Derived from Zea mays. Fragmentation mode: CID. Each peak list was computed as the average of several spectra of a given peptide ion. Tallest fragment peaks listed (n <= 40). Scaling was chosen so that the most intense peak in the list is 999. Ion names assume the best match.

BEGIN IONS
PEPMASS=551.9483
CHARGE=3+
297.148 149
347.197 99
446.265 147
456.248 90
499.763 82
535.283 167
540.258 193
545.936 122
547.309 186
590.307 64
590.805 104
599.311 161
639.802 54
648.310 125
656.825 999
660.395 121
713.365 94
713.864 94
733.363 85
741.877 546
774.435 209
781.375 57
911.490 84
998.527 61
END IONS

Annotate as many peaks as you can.
y3 347.197 | y4 446.265 | y8^2 456.248 | y9^2 499.763 | y10^2 535.283 | parent-H2O^3 545.936 | y5 547.309 | y11-H2O^2 590.307 | y11-NH3^2 590.805 | y11^2 599.311 | y12-NH3^2 648.310 | y12^2 656.825 | y6 660.395 | y13^2 713.365 | y13^2 M+1 713.864 | y14-NH3^2 733.363 | y14^2 741.877 | y7 774.435 | y8 911.490 | y9 998.527

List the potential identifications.
GNGIDQASHNLTVATR
Confidence in the match: confident, 99%

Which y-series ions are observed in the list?
y3, y4, y5, y6, y7, y8, y9, y10, y11, y12, y13 and y14.

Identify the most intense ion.
At m/z 656.825 the ion is y12^2, which denotes the last 12 residues (DQASHNLTVATR), charge 2+.

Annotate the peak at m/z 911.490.
m/z 911.490 = y8; the last 8 residues (HNLTVATR), charge 1+.